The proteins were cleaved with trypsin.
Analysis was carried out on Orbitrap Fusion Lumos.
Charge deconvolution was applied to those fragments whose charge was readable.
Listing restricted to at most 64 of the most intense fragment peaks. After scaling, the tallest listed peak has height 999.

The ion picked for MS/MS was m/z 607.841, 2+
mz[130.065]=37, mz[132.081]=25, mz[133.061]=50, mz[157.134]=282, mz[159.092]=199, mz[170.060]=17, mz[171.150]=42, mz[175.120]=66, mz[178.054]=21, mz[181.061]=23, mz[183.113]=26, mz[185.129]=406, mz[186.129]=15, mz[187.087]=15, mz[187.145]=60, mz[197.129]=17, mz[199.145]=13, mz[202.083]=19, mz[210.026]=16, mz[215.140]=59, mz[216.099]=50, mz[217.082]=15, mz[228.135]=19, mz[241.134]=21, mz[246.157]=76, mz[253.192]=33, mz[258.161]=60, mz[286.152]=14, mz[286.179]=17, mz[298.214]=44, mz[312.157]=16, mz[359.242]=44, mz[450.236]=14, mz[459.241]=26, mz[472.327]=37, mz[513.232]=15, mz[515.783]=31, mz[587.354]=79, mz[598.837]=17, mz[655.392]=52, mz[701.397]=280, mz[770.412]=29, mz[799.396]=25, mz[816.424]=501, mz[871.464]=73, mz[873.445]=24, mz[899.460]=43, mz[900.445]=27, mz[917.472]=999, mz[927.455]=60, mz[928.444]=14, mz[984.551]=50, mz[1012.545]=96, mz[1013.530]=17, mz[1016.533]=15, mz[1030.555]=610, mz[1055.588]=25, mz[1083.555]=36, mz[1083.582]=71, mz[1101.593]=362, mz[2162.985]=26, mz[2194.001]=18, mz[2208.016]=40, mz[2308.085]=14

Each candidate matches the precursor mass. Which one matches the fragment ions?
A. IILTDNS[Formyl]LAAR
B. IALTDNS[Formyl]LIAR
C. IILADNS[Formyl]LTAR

Select B (IALTDNS[Formyl]LIAR).

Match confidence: 90%
Matched peaks:
ion	m/z
a2	157.13
y1	175.12
b2	185.13
int(LT-CO)	187.15
int(LT-H2O)	197.13
int(LT)	215.14
int(TD)	217.08
y2	246.16
int(ALT)	286.18
b3	298.21
y3	359.24
y8-H2O(2+)	450.24
y8(2+)	459.24
y4	472.33
y9(2+)	515.78
y5	587.35
p-H2O(2+)	598.84
y6	701.40
y7-NH3	799.40
y7	816.42
y8-H2O	899.46
y8-NH3	900.45
y8	917.47
y9-H2O	1012.55
y9-NH3	1013.53
y9	1030.56
y10-H2O	1083.58
y10	1101.59